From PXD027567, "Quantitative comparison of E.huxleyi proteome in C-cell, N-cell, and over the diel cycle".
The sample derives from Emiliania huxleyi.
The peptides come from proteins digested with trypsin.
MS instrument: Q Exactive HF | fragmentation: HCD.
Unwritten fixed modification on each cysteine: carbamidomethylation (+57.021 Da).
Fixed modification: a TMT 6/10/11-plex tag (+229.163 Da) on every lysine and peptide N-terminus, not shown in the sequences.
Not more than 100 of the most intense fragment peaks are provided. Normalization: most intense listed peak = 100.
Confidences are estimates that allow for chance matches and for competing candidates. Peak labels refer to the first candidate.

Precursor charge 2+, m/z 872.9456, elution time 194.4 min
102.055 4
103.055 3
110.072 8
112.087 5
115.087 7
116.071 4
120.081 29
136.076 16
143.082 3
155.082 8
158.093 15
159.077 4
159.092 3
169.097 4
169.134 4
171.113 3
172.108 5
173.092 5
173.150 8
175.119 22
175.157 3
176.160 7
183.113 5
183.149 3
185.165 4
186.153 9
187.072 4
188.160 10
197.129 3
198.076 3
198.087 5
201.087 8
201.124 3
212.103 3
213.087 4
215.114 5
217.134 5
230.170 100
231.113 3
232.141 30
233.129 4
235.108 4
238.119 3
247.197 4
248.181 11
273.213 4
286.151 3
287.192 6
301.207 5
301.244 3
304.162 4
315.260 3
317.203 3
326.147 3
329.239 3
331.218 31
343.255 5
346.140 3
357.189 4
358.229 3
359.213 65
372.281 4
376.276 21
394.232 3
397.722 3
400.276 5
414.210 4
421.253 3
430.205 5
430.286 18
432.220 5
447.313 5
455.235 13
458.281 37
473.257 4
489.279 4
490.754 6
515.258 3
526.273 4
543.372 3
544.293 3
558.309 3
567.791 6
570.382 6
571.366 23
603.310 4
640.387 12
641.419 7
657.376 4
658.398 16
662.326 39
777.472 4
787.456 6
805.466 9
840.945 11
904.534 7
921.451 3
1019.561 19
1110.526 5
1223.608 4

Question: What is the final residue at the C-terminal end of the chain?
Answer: Arginine [R].

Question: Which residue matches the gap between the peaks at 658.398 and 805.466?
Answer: With a residue mass of 147.068, phenylalanine (F) matches the gap of 147.068.

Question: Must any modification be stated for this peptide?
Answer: Yes, the peptide has oxidation on M9.

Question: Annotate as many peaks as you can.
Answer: 175.119 is y1 +R; 232.141 is y2 +G; 432.220 is y4 +AE; 359.213 is b1 +E; 458.281 is b2 +V; 571.366 is b3 +L; 658.398 is b4 +S; 805.466 is b5 +F; 904.534 is b6 +V; 1019.561 is b7 +D; 158.093 is y1-NH3; 215.114 is y2-NH3; 414.210 is y4-H2O; 515.258 is y5-CH4SO; 662.326 is y6-CH4SO; 1110.526 is y10-CH4SO; 1223.608 is y11-CH4SO; 640.387 is b4-H2O; 787.456 is b5-H2O; 331.218 is a1; 430.286 is a2; 543.372 is a3; 777.472 is a5; 840.945 is parent-CH4SO++; 159.077 is int. EG-CO; 173.092 is int. AE-CO; 183.113 is int. LS-H2O; 187.072 is int. EG; 201.087 is int. AE; 201.124 is int. LS; 235.108 is int. SF; 102.055 is Imm-E; 112.087 is Imm-R-NH3; 120.081 is Imm-F; 230.170 is intact tag

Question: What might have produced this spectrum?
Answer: EVLSFVDFM(ox)AEGR, almost certain, 99%

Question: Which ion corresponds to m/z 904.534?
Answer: m/z 904.534 is labelled b6, which refers to the first 6 residues (EVLSFV), charge 1+.

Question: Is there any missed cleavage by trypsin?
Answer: No site was missed.